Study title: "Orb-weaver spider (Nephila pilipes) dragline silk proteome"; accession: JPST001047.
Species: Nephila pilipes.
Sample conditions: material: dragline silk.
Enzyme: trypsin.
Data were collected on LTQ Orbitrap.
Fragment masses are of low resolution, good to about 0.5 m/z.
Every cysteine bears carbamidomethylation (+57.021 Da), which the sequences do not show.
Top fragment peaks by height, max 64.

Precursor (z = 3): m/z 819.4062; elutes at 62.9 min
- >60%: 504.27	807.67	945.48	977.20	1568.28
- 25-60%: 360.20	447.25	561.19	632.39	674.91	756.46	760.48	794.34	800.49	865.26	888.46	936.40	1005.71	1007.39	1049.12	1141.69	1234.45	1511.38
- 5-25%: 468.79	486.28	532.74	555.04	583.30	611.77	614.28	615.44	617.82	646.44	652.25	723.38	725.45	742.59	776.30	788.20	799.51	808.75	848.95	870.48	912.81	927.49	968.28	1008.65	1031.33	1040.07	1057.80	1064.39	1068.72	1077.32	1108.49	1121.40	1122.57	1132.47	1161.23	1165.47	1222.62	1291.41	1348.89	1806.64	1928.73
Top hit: PGGLGGAAAAAAAAGGLGGYGAGQQGSGQR (very high)
Calculated monoisotopic mass: 2455.1952 Da
Precursor error: +0.6 ppm
Precursor neutral mass: 2455.197 Da
Residues whose order the peaks leave open: P1-A9, A22-G23
Fragment assignments:
360.20,y3
447.25,y4
504.27,y5
632.39,y6
760.48,y7
888.46,y9
945.48,y10
1108.49,y11
555.04,y11++
1165.47,y12
583.30,y12++
1222.62,y13
611.77,y13++
725.45,y16++
652.25,b9
723.38,b10
794.34,b11
865.26,b12
936.40,b13
468.79,b13++
1007.39,b14
1064.39,b15
532.74,b15++
1121.40,b16
561.19,b16++
1234.45,b17
617.82,b17++
646.44,b18++
1348.89,b19
674.91,b19++
756.46,b20++
848.95,b23++
912.81,b24++
977.20,b25++
1005.71,b26++
1049.12,b27++
1077.32,b28++
1141.69,b29++
486.28,y5-H2O
614.28,y6-H2O
615.44,y6-NH3
799.51,y8-H2O
870.48,y9-H2O
927.49,y10-H2O
788.20,y18-NH3++
1057.80,y26-H2O++
968.28,b25-H2O++
1040.07,b27-H2O++
1068.72,b28-H2O++
1132.47,b29-H2O++
1122.57,b16 isotope